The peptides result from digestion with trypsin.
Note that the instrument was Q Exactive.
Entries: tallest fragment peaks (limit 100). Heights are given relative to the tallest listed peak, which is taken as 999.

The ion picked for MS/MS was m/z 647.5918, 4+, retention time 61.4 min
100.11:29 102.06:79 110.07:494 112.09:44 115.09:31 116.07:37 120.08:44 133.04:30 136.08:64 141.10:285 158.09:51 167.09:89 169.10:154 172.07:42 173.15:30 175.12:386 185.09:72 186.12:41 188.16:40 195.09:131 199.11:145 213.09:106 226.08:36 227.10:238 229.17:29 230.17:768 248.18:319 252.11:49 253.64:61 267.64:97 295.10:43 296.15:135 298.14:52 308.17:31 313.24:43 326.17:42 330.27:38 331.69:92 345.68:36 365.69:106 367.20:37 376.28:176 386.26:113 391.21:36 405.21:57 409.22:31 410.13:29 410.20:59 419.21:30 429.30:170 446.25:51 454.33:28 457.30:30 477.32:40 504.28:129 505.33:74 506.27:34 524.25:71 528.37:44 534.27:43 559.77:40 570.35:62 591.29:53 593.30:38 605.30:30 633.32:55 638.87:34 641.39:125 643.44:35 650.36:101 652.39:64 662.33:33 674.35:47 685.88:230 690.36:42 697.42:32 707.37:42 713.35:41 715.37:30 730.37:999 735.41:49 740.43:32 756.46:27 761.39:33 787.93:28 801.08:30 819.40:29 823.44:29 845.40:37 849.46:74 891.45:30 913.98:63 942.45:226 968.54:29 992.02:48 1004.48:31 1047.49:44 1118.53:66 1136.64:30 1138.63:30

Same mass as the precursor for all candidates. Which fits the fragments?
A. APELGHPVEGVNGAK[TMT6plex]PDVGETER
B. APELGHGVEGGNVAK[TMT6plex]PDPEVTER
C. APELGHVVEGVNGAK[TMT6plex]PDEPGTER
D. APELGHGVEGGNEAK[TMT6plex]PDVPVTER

B, namely APELGHGVEGGNVAK[TMT6plex]PDPEVTER.

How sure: very strong, 99%
Interpreted peaks:
102.06	imm(E)
110.07	imm(H)
112.09	imm(R-NH3)
141.10	a2
158.09	y1-NH3
167.09	int(GH-CO)
169.10	b2
172.07	int(GN)
175.12	y1
185.09	int(PD-CO)
195.09	int(GH)
199.11	int(PE-CO)
213.09	int(PD)
227.10	int(PE)
230.17	whole tag
252.11	int(GHG)
298.14	b3
308.17	int(LGH)
326.17	int(PEV)
365.69	y6(2+)
405.21	y3
429.30	int(AK[TMT6plex])
504.28	y4
528.37	int(VAK[TMT6plex])
534.27	int(PELGH)
559.77	b12(2+)
570.35	int(K[TMT6plex]PD)
591.29	int(PELGHG)
605.30	b6
633.32	y5
641.39	int(AK[TMT6plex]PD)
650.36	y9(2+)
662.33	b7
685.88	y10(2+)
707.37	y18(3+)
713.35	y6-NH3
730.37	y6
735.41	y11(2+)
761.39	b8
823.44	b15(2+)
845.40	y7
849.46	y14(2+)
913.98	y15(2+)
942.45	y8
992.02	y17(2+)
1004.48	b11
1118.53	b12